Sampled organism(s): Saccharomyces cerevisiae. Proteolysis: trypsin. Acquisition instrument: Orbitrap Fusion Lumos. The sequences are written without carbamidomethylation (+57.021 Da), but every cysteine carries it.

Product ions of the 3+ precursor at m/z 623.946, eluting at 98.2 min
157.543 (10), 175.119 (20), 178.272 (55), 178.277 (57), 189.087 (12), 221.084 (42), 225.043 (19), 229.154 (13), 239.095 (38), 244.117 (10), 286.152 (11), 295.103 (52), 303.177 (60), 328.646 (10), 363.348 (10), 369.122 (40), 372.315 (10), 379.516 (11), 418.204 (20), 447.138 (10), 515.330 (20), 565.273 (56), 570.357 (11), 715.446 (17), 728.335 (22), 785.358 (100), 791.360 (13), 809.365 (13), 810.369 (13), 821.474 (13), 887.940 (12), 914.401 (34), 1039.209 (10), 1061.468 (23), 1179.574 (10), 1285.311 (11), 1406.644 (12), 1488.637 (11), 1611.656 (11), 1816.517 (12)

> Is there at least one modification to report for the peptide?
The answer is no.

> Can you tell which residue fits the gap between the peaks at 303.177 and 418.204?
Observed 115.027, residue mass 115.027, matched to aspartate (D).

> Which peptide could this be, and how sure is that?
  SASSFLDTFEGYFDQR (firm)

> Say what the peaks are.
175.119 -> y1; 286.152 -> y2-NH3; 303.177 -> y2; 418.204 -> y3; 565.273 -> y4; 728.335 -> y5; 785.358 -> y6; 791.360 -> b8-H2O; 809.365 -> b8; 914.401 -> y7; 1061.468 -> y8

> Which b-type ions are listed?
b8.